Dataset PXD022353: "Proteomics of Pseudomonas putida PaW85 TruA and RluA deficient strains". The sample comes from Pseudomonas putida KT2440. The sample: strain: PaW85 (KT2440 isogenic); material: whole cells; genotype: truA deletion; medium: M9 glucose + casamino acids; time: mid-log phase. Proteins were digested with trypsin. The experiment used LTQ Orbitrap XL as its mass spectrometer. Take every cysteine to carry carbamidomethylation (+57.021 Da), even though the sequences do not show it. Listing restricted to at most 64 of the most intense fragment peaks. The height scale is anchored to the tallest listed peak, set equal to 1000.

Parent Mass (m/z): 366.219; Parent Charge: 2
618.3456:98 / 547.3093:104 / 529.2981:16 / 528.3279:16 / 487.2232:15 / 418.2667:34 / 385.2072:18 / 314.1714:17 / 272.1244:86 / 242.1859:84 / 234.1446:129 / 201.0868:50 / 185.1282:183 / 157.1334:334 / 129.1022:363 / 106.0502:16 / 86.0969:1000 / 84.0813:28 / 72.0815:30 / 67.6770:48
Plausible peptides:
* LAEALKS, confident, 99%
PTMs: none; Elemental formula: C32H58N8O11; Monoisotopic mass: 730.4225 Da; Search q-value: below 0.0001; Measured neutral mass: 730.423 Da; Residues whose order the peaks leave open: none
Annotation:
84.08 → Imm-K-NH3
86.10 → Imm-L/I
106.05 → y1
157.13 → a2
185.13 → b2
201.09 → internal AE
234.14 → y2
242.19 → internal LK
272.12 → internal AEA
314.17 → b3
385.21 → b4
418.27 → y4
529.30 → y5-H2O
547.31 → y5
618.35 → y6